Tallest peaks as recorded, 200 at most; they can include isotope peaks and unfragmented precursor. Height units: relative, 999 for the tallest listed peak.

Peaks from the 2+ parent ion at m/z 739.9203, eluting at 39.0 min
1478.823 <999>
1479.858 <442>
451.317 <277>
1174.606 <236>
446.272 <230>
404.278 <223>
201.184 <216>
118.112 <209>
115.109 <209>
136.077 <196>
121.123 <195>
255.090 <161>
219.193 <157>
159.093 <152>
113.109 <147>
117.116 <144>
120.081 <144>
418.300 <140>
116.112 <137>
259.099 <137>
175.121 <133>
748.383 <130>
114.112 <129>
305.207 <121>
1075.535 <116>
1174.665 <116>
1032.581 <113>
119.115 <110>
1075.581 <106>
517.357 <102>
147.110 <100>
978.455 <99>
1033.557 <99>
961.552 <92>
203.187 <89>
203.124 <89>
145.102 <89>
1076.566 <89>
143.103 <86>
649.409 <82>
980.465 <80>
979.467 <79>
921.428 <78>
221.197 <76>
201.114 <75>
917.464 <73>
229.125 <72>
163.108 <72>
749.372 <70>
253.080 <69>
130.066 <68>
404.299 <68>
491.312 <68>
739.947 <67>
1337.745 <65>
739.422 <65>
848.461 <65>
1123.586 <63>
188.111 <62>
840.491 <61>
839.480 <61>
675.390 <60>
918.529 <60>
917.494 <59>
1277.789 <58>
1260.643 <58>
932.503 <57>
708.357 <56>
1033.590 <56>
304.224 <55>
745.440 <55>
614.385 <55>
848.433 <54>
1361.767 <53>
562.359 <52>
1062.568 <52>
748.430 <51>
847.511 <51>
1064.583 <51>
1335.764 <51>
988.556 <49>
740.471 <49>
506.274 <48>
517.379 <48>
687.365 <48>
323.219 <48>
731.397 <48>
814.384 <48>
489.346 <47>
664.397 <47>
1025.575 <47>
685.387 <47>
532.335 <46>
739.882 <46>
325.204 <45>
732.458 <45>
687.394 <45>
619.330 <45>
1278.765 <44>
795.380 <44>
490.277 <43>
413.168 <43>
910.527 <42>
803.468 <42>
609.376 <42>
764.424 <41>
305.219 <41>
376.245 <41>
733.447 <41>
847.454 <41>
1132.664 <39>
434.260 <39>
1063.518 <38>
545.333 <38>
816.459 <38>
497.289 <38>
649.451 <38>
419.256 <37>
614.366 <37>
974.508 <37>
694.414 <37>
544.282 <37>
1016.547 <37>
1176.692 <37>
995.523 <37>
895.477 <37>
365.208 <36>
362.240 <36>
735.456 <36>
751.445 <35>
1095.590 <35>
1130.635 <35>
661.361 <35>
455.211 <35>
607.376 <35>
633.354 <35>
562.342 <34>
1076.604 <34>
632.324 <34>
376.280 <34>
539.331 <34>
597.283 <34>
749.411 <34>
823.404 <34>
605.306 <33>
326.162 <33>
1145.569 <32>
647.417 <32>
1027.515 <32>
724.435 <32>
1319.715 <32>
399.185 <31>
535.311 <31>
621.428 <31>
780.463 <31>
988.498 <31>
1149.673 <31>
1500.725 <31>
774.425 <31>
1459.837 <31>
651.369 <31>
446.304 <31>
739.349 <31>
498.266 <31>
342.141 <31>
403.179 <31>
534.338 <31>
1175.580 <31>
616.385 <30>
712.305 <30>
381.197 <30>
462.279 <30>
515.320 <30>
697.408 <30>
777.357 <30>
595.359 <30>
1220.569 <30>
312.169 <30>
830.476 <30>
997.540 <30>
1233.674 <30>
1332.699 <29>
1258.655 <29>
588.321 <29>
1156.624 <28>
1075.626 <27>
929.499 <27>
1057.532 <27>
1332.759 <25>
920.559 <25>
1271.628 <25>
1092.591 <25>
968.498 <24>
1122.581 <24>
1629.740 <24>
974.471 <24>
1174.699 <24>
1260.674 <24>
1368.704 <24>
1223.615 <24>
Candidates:
* (itraq8)-VSAWVADISAR - high
Modifications: an iTRAQ 8-plex tag on the N-terminus
Theoretical neutral mass: 1477.8196 Da
Error: +4.4 ppm
Intensity explained: 27%
Backbone bonds with an ion: 9 of 10
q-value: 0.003
Neutral mass: 1477.826 Da
Residues the ladder does not order: I8-S9
Peak annotations: parent 1478.823, y4 446.272, b1 404.278, reporter ion 118.112, reporter ion 115.109, Imm-W 159.093, reporter ion 113.109, reporter ion 117.116, reporter ion 116.112, y1 175.121, reporter ion 114.112, y10 1075.535, reporter ion 119.115, b7 1033.557, y2-NH3 229.125, b2 491.312, b6 918.529, y8 917.494, b3 562.359, b4 748.430, b5 847.511, y7 731.397, y5-NH3 544.282, y6 632.324, a1 376.280, b9 1233.674, y10-H2O 1057.532

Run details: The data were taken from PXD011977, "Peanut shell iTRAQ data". The sample was taken from Arachis hypogaea. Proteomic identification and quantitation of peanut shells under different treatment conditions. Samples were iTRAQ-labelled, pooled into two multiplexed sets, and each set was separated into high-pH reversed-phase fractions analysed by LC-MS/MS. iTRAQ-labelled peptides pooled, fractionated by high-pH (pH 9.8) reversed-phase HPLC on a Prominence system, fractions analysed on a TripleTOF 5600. Conditions of this sample: run type: fraction series; material: shell; extract: high-pH reversed-phase peptide fraction; itraq channels: mixed treatment conditions. The protein sample was treated with trypsin for digestion. What were the spectra measured on? TripleTOF 5600.